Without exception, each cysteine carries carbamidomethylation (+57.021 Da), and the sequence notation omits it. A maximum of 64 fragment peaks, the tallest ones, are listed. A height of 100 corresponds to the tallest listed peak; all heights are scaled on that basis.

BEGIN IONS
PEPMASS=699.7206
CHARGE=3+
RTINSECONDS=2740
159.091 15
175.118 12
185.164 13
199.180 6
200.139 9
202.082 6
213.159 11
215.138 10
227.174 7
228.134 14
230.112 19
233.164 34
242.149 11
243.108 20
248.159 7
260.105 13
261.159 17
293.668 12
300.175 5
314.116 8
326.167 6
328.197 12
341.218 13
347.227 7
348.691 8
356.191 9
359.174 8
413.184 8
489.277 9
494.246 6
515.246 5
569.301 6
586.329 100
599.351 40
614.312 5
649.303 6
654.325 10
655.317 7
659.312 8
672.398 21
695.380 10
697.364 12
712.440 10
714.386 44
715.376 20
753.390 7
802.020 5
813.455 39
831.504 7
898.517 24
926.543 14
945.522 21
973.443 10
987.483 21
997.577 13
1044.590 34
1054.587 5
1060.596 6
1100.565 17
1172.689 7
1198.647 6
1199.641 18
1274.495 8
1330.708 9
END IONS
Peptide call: ARPELQYEIVWLPIVDR
Estimated confidence: 0.90
Not ruled out: none close
Chemical formula: C98H153N25O26 | Matched intensity: 26% | Bond coverage: 7 of 16 | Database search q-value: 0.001 | Order not fixed by the main ion series: A1-Q6, Y7-E8, P13-D16
Peaks accounted for:
159.091	immonium W
175.118	y1
300.175	y5++
494.246	b8++
599.351	y5
695.380	b6
712.440	y6
813.455	y13-H2O++
898.517	y7
987.483	b8
997.577	y8
1100.565	b9
1199.641	b10

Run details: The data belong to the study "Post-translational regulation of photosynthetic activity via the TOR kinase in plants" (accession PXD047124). The sample was sourced from Nicotiana benthamiana. The sample: material: leaf; treatment: AZD-8055 (TOR inhibitor); dose: 10 µM. Protein digestion was performed with trypsin. Spectra from Q Exactive, fragmentation method HCD.